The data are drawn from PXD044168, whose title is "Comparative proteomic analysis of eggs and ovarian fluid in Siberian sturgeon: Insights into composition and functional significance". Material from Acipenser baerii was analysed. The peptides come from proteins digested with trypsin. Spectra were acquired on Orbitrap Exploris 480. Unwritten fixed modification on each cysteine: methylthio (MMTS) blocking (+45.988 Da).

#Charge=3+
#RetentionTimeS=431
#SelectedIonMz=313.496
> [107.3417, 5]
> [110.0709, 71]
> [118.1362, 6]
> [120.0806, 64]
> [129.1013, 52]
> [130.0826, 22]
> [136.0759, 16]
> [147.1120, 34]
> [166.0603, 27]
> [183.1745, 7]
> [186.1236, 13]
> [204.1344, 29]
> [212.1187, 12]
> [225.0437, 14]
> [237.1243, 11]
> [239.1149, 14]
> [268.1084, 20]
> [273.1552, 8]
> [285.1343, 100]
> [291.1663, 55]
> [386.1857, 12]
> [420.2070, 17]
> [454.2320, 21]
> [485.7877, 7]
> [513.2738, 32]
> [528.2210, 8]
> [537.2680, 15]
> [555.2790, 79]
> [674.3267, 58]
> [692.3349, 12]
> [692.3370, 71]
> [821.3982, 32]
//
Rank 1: VFHTYSGK (very strong, 99%)
Molecular formula: C44H63N11O12 | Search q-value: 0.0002
Peak labels: 110.0709 (immonium H), 120.0806 (immonium F), 129.1013 (y1-H2O), 136.0759 (immonium Y), 147.1120 (y1), 186.1236 (y2-H2O), 204.1344 (y2), 239.1149 (int. HT), 273.1552 (y3-H2O), 285.1343 (int. FH), 291.1663 (y3), 386.1857 (int. FHT), 420.2070 (y7++), 454.2320 (y4), 537.2680 (y5-H2O), 555.2790 (y5), 674.3267 (y6-H2O), 692.3370 (y6), 821.3982 (y7-H2O)